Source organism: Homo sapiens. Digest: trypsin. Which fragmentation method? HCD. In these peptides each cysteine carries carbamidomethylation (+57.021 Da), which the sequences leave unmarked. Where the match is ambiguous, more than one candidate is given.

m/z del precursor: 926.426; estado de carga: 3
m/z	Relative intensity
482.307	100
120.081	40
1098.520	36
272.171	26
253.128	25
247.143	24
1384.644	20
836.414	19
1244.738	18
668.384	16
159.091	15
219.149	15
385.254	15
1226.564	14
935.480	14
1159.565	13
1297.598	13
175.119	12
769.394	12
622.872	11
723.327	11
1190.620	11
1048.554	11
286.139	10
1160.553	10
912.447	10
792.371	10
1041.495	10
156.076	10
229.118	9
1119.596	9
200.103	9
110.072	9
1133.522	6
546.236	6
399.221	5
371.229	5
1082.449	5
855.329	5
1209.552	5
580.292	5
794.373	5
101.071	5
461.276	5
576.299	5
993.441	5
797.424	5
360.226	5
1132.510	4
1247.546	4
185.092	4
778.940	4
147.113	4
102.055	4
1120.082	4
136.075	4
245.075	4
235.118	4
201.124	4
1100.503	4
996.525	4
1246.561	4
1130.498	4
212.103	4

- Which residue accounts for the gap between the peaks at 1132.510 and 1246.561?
  Between the peaks lies a gap of 114.051, matching asparagine (N), for which the residue mass is 114.043.

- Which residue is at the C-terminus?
  The residue is arginine (R).

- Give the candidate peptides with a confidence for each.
  1. VFLTDTDPNENFSAQGEDEWPPLR, probability 99%

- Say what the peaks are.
  175.119 -> y1 | 385.254 -> y3 | 482.307 -> y4 | 668.384 -> y5 | 797.424 -> y6 | 399.221 -> y6²⁺ | 912.447 -> y7 | 1041.495 -> y8 | 1098.520 -> y9 | 1226.564 -> y10 | 1297.598 -> y11 | 1384.644 -> y12 | 993.441 -> y17²⁺ | 247.143 -> b2 | 360.226 -> b3 | 461.276 -> b4 | 576.299 -> b5 | 792.371 -> b7 | 1132.510 -> b10 | 1246.561 -> b11 | 1209.552 -> y10-NH3 | 219.149 -> a2 | 200.103 -> AQ internal | 212.103 -> PN internal | 245.075 -> ED internal | 101.071 -> imm. Q | 102.055 -> imm. E | 120.081 -> imm. F | 159.091 -> imm. W | 1133.522 -> b10 M+1

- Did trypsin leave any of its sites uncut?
  Zero missed sites.

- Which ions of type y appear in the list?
  y1, y3, y4, y5, y6, y7, y8, y9, y10, y11, y12 and y17.